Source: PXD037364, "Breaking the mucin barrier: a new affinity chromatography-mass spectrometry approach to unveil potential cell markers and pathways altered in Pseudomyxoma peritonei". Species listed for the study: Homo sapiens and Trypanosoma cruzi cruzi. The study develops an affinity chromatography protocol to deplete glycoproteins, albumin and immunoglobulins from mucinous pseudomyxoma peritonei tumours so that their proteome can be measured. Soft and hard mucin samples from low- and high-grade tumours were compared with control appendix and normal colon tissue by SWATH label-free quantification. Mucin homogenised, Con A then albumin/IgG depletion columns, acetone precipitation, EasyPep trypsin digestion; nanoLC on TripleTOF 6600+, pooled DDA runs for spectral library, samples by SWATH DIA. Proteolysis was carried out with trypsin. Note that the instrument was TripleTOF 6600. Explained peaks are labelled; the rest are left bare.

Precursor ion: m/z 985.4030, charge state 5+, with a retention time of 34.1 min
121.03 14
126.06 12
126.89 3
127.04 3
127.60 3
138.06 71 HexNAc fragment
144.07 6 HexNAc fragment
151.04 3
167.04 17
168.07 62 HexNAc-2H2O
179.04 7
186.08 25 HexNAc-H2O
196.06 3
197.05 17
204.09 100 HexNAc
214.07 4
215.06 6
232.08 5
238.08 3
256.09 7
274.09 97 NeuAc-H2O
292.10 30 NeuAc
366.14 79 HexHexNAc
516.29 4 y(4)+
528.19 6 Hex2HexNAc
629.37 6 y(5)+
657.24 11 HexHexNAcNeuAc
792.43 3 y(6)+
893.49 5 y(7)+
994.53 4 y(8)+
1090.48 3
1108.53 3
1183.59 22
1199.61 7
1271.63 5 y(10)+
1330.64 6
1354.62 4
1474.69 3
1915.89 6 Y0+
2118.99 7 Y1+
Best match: QDQC(cam)IYNTTYLNVQR, glycosylated (about 3007 Da of glycan, composition uncertain) (high)